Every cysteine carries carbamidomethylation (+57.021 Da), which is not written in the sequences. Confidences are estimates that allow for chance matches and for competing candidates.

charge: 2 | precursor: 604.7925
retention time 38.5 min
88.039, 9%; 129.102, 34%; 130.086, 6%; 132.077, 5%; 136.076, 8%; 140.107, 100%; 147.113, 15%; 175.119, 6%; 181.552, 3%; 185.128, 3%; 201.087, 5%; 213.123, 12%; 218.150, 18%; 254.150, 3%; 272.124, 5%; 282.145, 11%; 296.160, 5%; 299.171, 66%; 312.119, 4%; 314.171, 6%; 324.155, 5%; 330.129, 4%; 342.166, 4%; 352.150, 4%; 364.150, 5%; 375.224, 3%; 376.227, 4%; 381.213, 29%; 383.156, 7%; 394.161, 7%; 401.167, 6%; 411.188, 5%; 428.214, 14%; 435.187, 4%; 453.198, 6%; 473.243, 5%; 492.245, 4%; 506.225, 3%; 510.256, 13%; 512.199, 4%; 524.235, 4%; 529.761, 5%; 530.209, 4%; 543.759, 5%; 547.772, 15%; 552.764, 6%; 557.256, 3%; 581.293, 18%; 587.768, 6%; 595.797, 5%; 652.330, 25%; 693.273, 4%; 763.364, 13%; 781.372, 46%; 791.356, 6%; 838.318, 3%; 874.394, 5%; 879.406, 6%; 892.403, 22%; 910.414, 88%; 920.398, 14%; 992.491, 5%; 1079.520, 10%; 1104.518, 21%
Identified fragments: 147.113 [y1+], 218.150 [y2+], 381.213 [y3+], 510.256 [y4+], 581.293 [y5+], 652.330 [y6+], 781.372 [y7+], 910.414 [y8+], 547.772 [y9++], 299.171 [b2+], 428.214 [b3+], 557.256 [b4+], 129.102 [y1-H2O+], 130.086 [y1-NH3+], 492.245 [y4-H2O+], 763.364 [y7-H2O+], 892.403 [y8-H2O+], 282.145 [b2-NH3+], 411.188 [b3-NH3+], 201.087 [int EA], 272.124 [int EAA], 296.160 [int K[+56.0262]E-H2O], 312.119 [int EEA-H2O], 314.171 [int K[+56.0262]E], 330.129 [int EEA], 364.150 [int AEY], 401.167 [int EEAA], 435.187 [int AAEY], 136.076 [Y immonium]
Matches: {"NK[+56.0262]EEAAEYAK": "90%"}
Elemental formula: C52H81N13O20 | Monoisotopic mass: 1207.5721 Da | Share of listed intensity explained: 62% | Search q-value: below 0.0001 | Taxon: Homo sapiens | Precursor neutral mass: 1207.570 Da | Order not fixed by the main ion series: none

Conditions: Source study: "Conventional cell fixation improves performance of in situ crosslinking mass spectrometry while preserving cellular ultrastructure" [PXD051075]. The study's record names Escherichia coli and Homo sapiens. The sample: strain: A549; material: cells; treatment: no fixation; dose: 1 mM labeling reagent; time: 30 min labeling; medium: Ham's F-12K with 10% FBS. Proteins were digested with trypsin. Data were collected with HCD fragmentation on Orbitrap Eclipse.